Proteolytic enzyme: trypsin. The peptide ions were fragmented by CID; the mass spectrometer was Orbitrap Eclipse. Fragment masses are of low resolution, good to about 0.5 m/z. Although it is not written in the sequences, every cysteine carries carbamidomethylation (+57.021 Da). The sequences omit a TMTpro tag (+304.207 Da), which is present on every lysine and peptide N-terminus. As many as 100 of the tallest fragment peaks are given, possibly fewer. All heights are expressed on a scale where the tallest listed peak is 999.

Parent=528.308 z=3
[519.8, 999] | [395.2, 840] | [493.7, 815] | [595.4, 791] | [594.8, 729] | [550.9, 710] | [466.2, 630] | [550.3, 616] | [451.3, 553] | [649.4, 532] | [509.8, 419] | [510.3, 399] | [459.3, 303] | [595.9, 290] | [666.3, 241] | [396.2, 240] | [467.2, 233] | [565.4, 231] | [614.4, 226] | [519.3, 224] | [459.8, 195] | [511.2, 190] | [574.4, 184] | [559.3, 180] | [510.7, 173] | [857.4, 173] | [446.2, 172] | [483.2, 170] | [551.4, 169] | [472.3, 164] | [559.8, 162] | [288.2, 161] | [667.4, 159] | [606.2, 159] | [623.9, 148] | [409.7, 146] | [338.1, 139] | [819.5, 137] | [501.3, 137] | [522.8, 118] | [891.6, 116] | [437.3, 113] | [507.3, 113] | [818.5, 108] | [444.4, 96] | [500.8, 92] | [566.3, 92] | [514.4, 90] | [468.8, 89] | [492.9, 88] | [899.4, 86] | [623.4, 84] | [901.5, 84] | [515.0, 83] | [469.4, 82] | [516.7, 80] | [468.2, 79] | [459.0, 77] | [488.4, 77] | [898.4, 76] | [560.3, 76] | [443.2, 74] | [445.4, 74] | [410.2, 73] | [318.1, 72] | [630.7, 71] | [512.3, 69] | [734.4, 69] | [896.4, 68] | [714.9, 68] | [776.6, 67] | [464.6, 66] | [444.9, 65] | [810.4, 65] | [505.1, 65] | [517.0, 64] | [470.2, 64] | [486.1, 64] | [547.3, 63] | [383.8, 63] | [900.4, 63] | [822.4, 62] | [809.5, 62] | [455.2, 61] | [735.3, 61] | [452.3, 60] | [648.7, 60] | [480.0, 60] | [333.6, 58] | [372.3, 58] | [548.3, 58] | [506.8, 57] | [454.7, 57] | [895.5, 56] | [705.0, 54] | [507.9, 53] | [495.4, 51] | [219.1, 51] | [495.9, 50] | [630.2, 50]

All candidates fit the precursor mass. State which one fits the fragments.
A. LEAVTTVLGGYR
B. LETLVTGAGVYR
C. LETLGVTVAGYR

The answer is C.

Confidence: 0.99
Labelled peaks: 333.6 y6²⁺ | 338.1 y2 | 395.2 y3 | 396.2 y3 M+1 | 459.3 b6²⁺ | 466.2 y4 | 467.2 y4 M+1 | 468.8 y9²⁺ | 509.8 b7²⁺ | 519.3 a2 or y10²⁺ | 550.3 b8-H2O²⁺ | 559.3 b8²⁺ | 565.4 y5 | 566.3 y5 M+1 | 595.4 b9²⁺ | 623.4 b10²⁺ | 666.3 y6 | 818.5 b5 | 822.4 y8